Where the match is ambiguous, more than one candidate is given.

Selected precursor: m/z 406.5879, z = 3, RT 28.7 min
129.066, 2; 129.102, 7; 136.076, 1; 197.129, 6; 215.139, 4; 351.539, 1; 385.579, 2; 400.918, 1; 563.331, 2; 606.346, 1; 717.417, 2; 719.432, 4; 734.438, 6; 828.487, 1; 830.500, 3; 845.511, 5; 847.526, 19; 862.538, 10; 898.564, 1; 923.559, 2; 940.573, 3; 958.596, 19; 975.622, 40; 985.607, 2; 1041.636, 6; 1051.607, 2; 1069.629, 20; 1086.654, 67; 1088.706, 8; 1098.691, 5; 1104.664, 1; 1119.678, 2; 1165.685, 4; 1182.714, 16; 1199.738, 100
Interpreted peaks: 215.139 (a2), 563.331 (y4), 719.432 (y5), 830.500 (y6-NH3), 847.526 (y6), 958.596 (b7), 975.622 (y7), 1069.629 (b8-NH3), 1086.654 (b8), 1088.706 (y8)
Possible peptides:
1) EIKKRFRQL - firm, 99%
PTMs: none | Formula: C55H96N18O13 | Monoisotopic mass: 1216.7404 Da | Cleavages seen: 7 of 8 | Taxon: Homo sapiens | Observed mass: 1216.742 Da | Residues the ladder does not order: F6-R7

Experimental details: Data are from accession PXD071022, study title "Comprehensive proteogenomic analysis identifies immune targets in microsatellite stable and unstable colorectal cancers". The material is from Homo sapiens. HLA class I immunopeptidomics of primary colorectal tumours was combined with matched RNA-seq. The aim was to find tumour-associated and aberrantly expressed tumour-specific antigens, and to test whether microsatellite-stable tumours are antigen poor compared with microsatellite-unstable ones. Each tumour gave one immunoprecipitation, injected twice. The sample: material: primary tumor tissue (large intestine); clinical group: colorectal adenocarcinoma; extract: HLA class I peptides (W6/32 immunoprecipitation). Digestion protocol: none (no protease). Data acquired on Orbitrap Ascend.